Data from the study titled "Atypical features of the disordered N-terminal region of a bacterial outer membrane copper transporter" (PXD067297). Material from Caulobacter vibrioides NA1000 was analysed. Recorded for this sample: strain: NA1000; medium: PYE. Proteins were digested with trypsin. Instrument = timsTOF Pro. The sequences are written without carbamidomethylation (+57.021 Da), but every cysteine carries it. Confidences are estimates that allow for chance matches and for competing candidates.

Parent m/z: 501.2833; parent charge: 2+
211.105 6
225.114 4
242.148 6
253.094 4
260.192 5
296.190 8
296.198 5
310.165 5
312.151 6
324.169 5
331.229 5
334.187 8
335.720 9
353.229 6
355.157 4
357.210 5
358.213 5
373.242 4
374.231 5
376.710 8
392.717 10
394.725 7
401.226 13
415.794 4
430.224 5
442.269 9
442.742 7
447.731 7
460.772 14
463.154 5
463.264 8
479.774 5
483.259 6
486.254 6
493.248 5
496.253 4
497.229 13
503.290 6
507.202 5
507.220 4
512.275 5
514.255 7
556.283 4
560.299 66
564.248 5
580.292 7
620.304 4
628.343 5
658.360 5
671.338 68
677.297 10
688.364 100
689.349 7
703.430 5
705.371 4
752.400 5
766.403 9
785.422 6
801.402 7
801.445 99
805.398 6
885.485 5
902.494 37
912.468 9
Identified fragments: 242.15 -> internal LQ; 260.19 -> y2; 296.20 -> b3-H2O; 357.21 -> y3-NH3; 392.72 -> y7-NH3++; 401.23 -> y7++; 442.27 -> b4; 442.74 -> y8-H2O++; 486.25 -> y4-NH3; 503.29 -> y4; 560.30 -> y5; 671.34 -> y6-NH3; 688.36 -> y6; 801.45 -> y7; 885.49 -> y8-NH3; 902.49 -> y8
Top hit: VTLQGENLK
Confidence: 0.99
Mods: none | Molecular formula: C43H76N12O15 | Calculated monoisotopic mass: 1000.5553 Da | Precursor mass error: -3.3 ppm | Bond coverage: 6 of 8 | From protein: Heme:hemopexin-binding protein (CCNA_00639, A0A0H3C583) | Protein's organism: Caulobacter vibrioides | Precursor neutral mass: 1000.552 Da | Peptide ends: one end was not made by the enzyme | Order not shown by the fragments: E6-N7, L8-K9